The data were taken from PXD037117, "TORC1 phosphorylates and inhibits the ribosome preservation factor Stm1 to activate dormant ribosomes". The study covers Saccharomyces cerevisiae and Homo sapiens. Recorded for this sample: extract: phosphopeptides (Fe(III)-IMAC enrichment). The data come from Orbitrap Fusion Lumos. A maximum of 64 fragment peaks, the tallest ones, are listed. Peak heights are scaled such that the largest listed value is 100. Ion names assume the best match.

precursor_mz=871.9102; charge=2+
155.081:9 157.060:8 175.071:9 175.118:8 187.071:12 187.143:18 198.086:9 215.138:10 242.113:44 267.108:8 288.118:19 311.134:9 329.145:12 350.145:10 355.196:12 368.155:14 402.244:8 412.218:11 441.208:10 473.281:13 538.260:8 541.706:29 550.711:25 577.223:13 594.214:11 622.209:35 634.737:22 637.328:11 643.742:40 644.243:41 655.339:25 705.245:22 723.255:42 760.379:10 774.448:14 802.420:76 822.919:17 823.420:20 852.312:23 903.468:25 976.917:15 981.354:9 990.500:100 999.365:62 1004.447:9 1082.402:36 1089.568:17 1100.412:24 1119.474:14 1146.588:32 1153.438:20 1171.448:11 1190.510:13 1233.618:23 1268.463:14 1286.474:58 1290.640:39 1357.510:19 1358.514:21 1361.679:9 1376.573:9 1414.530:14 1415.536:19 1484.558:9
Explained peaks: {"y1+": 175.118, "y3+": 402.244, "y4+": 473.281, "y7+": 802.420, "y8+": 903.468, "y9+": 990.500, "y10+": 1089.568, "y11+": 1146.588, "y12+": 1233.618, "y13+": 1290.640, "y14+": 1361.679, "b2+": 215.138, "b4-H3PO4+": 355.196, "b5-H3PO4+": 412.218, "b8-H3PO4+": 655.339, "a2+": 187.143, "p-H3PO4++": 822.919, "p-H3PO4++ isotope": 823.420}
Likeliest peptide: TIS[+79.9663]AGSGVSTPTMALNR (likely, 75%); or T[+79.9663]ISAGSGVSTPTMALNR (unlikely, 20%)
Neutral mass: 1741.806 Da